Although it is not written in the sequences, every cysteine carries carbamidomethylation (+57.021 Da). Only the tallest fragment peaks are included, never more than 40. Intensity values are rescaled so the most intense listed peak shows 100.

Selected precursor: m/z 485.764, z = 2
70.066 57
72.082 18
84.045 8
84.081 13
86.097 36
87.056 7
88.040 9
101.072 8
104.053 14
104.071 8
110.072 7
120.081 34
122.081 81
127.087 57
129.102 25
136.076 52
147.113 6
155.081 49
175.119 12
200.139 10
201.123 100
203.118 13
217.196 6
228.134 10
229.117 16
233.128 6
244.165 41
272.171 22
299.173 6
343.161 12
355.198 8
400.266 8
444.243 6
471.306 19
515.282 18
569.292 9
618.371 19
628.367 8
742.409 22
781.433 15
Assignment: DINLAAEPK (0.99)
Modified residues: none
Theoretical neutral mass: 969.5131 Da
Matched intensity: 46%
Bond coverage: 6 of 8
Residues the ladder does not order: D1-I2, A6-E7
Ions assigned: 147.113 is y1 | 244.165 is y2 | 444.243 is y4 | 515.282 is y5 | 628.367 is y6 | 742.409 is y7 | 229.117 is b2 | 343.161 is b3 | 129.102 is y1-H2O | 355.198 is y3-H2O | 88.040 is a1 | 201.123 is a2 | 299.173 is int. NLA | 70.066 is imm P | 84.045 is imm E-H2O | 84.081 is imm K-NH3 | 86.097 is imm L/I | 87.056 is imm N

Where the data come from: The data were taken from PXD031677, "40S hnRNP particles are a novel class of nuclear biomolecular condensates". The material is from Homo sapiens. Proteolysis: trypsin.